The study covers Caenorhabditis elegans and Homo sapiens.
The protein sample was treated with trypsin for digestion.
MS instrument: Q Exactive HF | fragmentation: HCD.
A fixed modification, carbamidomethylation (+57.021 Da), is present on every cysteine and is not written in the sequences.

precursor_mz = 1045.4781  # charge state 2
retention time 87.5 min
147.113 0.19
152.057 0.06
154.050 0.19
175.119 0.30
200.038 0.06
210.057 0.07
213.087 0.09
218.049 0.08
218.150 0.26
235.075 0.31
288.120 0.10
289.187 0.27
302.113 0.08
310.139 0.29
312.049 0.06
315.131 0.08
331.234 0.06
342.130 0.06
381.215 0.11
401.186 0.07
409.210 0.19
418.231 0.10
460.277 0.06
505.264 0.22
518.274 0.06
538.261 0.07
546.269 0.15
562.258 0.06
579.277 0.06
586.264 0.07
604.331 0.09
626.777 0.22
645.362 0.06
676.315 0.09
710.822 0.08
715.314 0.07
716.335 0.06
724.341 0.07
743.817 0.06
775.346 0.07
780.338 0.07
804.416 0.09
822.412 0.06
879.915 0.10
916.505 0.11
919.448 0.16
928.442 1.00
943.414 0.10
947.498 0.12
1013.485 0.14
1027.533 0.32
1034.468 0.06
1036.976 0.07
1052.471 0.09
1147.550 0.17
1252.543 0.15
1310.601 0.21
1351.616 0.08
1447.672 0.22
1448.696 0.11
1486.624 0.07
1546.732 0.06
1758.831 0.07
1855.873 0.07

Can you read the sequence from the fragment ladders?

In neutral form, the 2+ precursor at m/z 1045.4781 has a mass of 2088.942 Da.

The y-ion series, read from the C-terminus, with a start of 19.018 (water plus a proton):
y1 147.113: +128.095 = K
y2 218.150: +71.037 = A
y3 289.187: +71.037 = A
y4 418.231: +129.044 = E
y5 505.264: +87.033 = S
y6 604.331: +99.067 = V
y8 804.416: +200.085 = a gap that could be A + E
y9 919.448: +115.032 = D
y10 1034.468: +115.020 = D
y11 1147.550: +113.082 = L/I
y12 1310.601: +163.051 = Y
y13 1447.672: +137.071 = H
y14 1546.732: +99.060 = V
y16 1758.831: +212.099 = a gap that could be D + P
y17 1855.873: +97.042 = P
Spacing between the final y ion and MH+: 234.08 = a gap that could be M(+15.99) + S

The b series goes from the N-terminus, and its starting value is a proton (1.007):
b2 235.075: +234.068 = a gap that could be M(+15.99) + S
b 780.338: +545.263 = a gap (residues unknown)
b 943.414: +163.076 = Y
b 1486.624: +543.210 = a gap (residues unknown)

What the steps support is {234.068}P{212.099}VHYLDD{200.085}VSEAAK; they leave the rest open. Mass does not tell L from I, so L stands for either.

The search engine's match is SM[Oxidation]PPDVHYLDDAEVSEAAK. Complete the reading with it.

The gap of 234.068 is SM[Oxidation], calculated 234.067.
The gap of 212.099 is PD, calculated 212.080.
The gap of 200.085 is AE, calculated 200.080.
Calculated mass 2088.931 Da; observed 2088.942 Da.

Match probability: 0.99
Marked peaks:
  147.113 y1
  213.087 internal-PD
  218.150 y2
  235.075 b2
  288.120 internal-SEA
  289.187 y3
  310.139 internal-PPD
  409.210 internal-PPDV
  418.231 y4
  505.264 y5
  546.269 internal-PPDVH
  579.277 b6-64
  586.264 b10(2+)
  604.331 y6
  716.335 b7-64
  724.341 y13(2+)
  743.817 b13(2+)
  780.338 b7
  804.416 y8
  879.915 y16(2+)
  919.448 y9
  928.442 y17(2+)
  943.414 b8
  1034.468 y10
  1036.976 precursor-17(2+)
  1147.550 y11
  1310.601 y12
  1447.672 y13
  1486.624 b13
  1546.732 y14
  1758.831 y16
  1855.873 y17